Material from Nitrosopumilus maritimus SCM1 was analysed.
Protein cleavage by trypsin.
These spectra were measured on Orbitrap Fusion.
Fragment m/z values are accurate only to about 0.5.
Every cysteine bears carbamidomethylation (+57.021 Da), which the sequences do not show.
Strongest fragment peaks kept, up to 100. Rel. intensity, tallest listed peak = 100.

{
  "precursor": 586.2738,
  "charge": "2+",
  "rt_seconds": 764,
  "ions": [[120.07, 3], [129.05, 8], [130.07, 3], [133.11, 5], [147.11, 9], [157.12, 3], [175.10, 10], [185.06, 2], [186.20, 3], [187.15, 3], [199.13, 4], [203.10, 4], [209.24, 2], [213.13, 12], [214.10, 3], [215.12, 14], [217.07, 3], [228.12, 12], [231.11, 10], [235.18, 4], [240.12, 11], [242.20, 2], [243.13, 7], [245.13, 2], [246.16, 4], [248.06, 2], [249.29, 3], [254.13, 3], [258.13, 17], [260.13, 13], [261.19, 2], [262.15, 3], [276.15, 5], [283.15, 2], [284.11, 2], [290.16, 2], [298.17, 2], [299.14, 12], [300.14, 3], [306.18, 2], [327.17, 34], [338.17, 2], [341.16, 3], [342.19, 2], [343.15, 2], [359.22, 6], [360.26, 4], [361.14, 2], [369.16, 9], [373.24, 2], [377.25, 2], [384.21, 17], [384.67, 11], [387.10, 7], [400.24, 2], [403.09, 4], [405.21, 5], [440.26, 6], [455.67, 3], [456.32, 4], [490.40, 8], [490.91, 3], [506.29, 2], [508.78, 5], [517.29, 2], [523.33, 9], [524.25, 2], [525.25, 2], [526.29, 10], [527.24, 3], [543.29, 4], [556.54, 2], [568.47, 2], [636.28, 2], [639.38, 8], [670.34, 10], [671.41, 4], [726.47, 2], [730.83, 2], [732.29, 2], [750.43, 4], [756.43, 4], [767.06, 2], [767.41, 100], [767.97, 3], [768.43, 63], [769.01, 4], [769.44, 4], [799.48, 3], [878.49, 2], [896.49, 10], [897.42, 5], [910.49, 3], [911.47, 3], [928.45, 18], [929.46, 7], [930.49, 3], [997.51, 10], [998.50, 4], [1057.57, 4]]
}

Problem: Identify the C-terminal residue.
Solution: That is arginine (R).

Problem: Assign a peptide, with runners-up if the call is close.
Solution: SSTEPFYNAR (confident, 99%)

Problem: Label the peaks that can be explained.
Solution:
* 246.16 = y2 +AR
* 360.26 = y3 +N
* 523.33 = y4 +Y
* 670.34 = y5 +F
* 767.41 = y6 +P
* 384.21 = y6²⁺
* 896.49 = y7 +E
* 997.51 = y8 +T
* 276.15 = b3 +SST
* 405.21 = b4 +E
* 228.12 = y2-H2O
* 750.43 = y6-NH3
* 878.49 = y7-H2O
* 258.13 = b3-H2O
* 387.10 = b4-H2O
* 147.11 = a2
* 175.10 = b2 or y1
* 120.07 = immonium F
* 524.25 = y4 isotope
* 671.41 = y5 isotope
* 897.42 = y7 isotope
* 998.50 = y8 isotope

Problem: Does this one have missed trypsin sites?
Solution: None were missed.

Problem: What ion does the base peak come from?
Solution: The peak at m/z 767.41 is the ion y6, which here means the last 6 residues (PFYNAR), charge 1+.

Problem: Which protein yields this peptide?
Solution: Peptidase M24 (Nmar_1724, A9A2U3), residues 113 to 122.